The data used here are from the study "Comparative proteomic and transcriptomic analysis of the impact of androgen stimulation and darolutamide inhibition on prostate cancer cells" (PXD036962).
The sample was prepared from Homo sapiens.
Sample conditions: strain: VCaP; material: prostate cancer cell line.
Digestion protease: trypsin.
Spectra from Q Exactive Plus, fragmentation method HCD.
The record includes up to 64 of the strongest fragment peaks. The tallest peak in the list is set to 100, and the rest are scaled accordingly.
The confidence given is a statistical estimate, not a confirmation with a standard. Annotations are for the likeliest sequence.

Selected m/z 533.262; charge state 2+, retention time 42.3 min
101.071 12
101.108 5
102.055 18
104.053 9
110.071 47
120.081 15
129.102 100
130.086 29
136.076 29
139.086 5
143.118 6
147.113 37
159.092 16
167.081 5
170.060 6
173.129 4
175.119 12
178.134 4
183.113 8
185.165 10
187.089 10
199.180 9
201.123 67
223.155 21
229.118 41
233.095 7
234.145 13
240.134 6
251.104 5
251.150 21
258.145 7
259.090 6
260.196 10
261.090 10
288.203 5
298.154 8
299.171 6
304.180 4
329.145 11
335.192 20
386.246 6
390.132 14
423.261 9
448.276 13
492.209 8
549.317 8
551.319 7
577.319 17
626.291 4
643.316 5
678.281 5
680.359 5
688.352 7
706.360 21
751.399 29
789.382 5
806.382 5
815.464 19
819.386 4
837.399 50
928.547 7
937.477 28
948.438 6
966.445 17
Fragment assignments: 147.113 is y1, 234.145 is y2, 335.192 is y3, 448.276 is y4, 577.319 is y5, 706.360 is y6, 837.399 is y7, 966.445 is y8, 229.118 is b2, 129.102 is y1-H2O, 130.086 is y1-NH3, 688.352 is y6-H2O, 819.386 is y7-H2O, 948.438 is y8-H2O, 201.123 is a2, 390.132 is int. EME, 101.108 is Imm-K, 102.055 is Imm-E, 104.053 is Imm-M
Best match: VEMEELTSK
ID confidence: 99%
Elemental formula: C44H76N10O18S
Calculated mass: 1064.5060 Da